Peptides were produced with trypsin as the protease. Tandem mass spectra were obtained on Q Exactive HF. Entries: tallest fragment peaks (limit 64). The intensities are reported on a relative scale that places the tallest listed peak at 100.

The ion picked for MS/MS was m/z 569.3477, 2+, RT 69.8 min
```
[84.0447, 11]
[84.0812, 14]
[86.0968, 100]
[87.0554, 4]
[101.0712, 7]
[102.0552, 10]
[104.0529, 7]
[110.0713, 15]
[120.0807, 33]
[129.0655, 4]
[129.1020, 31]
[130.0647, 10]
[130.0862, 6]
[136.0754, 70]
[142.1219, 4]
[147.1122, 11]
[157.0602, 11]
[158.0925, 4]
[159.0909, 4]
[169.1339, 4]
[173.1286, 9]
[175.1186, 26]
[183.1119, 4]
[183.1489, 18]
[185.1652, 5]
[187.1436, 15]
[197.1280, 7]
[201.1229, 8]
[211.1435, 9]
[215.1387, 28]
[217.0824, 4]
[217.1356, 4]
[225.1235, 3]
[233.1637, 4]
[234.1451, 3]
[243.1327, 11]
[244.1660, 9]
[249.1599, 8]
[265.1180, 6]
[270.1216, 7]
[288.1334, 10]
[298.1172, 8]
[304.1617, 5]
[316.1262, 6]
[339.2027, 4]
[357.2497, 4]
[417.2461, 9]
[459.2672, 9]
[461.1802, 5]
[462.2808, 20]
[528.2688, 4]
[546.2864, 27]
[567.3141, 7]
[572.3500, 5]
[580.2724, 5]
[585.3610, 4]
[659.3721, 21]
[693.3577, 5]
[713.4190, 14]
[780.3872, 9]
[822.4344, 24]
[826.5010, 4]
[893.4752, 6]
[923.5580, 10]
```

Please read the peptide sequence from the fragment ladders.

The precursor's neutral mass is 1136.681 Da, given m/z 569.3477 and charge 2+.

The y-ion series, read from the C-terminus, with a start of 19.018 (water plus a proton):
y1 147.1122: +128.0944 = K
y2 244.1660: +97.0538 = P
y3 357.2497: +113.0837 = L/I
y5 585.3610: +228.1113 = a gap that may be D + L/I, or E + V, or M + P (this step gives no order)
y6 713.4190: +128.0580 = Q
y7 826.5010: +113.0820 = L/I
y8 923.5580: +97.0570 = P
How far from the last y ion to MH+? 214.13 = a gap that may be L/I + T (this step gives no order)

Together the steps give <214.13>PLQ<228.1113>LPK, with each open stretch written as its mass. Each L may be isoleucine.

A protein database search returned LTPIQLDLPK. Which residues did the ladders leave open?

The gap of 214.13 is LT, calculated 214.132.
The gap of 228.1113 is LD, calculated 228.111.
Its calculated mass is 1136.681 Da, and the precursor gives 1136.681.

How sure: firm
Matched peaks: 84.0447 [imm(Q-17)], 84.0812 [imm(K-17)], 86.0968 [imm(L/I)], 101.0712 [imm(Q)], 129.1020 [y1-18], 130.0862 [y1-17], 147.1122 [y1], 187.1436 [a2], 197.1280 [b2-18], 215.1387 [b2], 244.1660 [y2], 339.2027 [int PIQ], 357.2497 [y3], 462.2808 [y8^2], 567.3141 [int PIQLD], 585.3610 [y5], 713.4190 [y6], 826.5010 [y7], 923.5580 [y8]
Likely interfering peptide: EILSLEFER [z=2] - 175.1186 [y1], 243.1327 [b2], 304.1617 [y2], 580.2724 [y4], 693.3577 [y5], 780.3872 [y6], 893.4752 [y7]